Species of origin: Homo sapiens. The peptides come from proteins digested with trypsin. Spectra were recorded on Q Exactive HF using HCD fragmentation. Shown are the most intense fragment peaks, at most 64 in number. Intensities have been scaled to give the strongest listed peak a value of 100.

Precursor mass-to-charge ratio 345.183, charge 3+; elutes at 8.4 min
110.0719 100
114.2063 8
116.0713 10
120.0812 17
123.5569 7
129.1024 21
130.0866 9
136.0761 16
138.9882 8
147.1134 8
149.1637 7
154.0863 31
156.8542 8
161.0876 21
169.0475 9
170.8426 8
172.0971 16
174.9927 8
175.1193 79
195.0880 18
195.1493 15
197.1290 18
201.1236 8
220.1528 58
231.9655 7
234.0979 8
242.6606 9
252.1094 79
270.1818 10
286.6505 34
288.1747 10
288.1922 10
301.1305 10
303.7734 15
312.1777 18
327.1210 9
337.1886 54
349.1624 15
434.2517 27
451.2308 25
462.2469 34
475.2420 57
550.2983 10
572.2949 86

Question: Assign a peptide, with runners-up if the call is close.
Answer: HGGPLPYHR
Confidence: 99%

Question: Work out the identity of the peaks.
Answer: {"110.0719": "imm(H)", "572.2949": "y(4)+", "252.1094": "b(3)+", "175.1193": "y(1)+", "475.2420": "y(3)+", "286.6505": "y(4)++", "462.2469": "b(5)+", "434.2517": "a(5)+", "195.0880": "b(2)+", "312.1777": "y(2)+", "136.0761": "imm(Y)", "349.1624": "b(4)+", "301.1305": "internal-YH", "234.0979": "b(3)-H2O+"}

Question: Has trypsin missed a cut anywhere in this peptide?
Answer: Zero.

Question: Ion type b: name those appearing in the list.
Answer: b2, b3, b4 and b5.

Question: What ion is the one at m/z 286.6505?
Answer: m/z 286.6505: y(4)++, the last 4 residues (PYHR), charge 2+.

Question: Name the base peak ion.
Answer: It is imm(H) at m/z 110.0719: the immonium ion of histidine.